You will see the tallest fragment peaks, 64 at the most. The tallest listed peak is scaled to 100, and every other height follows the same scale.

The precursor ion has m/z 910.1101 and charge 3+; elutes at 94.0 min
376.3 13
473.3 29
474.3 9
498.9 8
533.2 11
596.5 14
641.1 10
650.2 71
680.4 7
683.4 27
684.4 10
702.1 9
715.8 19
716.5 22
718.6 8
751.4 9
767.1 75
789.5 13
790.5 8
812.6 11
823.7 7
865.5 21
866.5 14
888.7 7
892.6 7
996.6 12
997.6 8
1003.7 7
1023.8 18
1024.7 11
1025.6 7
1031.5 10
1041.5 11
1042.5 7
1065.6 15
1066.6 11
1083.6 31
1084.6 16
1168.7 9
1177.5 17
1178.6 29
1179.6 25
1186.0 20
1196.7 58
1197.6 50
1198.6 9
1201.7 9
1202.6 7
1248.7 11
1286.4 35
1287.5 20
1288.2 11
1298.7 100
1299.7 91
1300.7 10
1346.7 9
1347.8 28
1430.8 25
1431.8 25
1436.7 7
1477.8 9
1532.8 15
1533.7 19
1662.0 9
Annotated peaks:
m/z 376.3: y1
m/z 498.9: b7^2
m/z 596.5: y3
m/z 650.2: y9^2
m/z 680.4: b4
m/z 683.4: y4
m/z 684.4: y4 isotope
m/z 715.8: b11^2
m/z 718.6: y10^2
m/z 751.4: b5
m/z 767.1: y11^2
m/z 812.6: y5
m/z 823.7: y12^2
m/z 865.5: b6
m/z 866.5: b6 isotope
m/z 996.6: b7
m/z 997.6: b7 isotope
m/z 1023.8: b16^2
m/z 1041.5: y7
m/z 1042.5: y7 isotope
m/z 1065.6: b8-18
m/z 1083.6: b8
m/z 1084.6: b8 isotope
m/z 1178.6: b9-18
m/z 1186.0: y19^2
m/z 1196.7: b9
m/z 1197.6: b9 isotope
m/z 1201.7: y8
m/z 1202.6: y8 isotope
m/z 1298.7: y9
m/z 1299.7: y9 isotope
m/z 1430.8: b11
m/z 1431.8: b11 isotope
m/z 1532.8: y11
Match: [+229.1629]-ESFSANMSLPHPC[+57.0215]QTESGYK[+229.1629], probability 99%
Formula: C112[13C]8H184N28[15N]2O38S2; Protein: ATR-interacting protein (ATRIP, Q8WXE1); Precursor neutral mass: 2727.308 Da; Stretches of unproven order: S2-S4, Q14-T15, G18-Y19

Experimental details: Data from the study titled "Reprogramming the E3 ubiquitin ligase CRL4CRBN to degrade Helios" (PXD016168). Biological source: Homo sapiens. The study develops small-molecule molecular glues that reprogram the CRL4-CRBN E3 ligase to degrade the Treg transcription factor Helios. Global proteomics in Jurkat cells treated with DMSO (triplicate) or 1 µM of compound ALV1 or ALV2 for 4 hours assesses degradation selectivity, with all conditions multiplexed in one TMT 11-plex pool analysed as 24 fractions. Experimental condition: run type: fraction series; strain: Jurkat; material: cells; health: T-cell acute lymphoblastic leukemia cell line; time: 4 hours; tmt channels: vehicle (DMSO) x3, ALV1 1 µM, ALV2 1 µM; fraction: 10. Proteins were cut into peptides with trypsin. The peptide ions were fragmented by CID; the mass spectrometer was Orbitrap Fusion Lumos. Fragment m/z values are accurate only to about 0.5.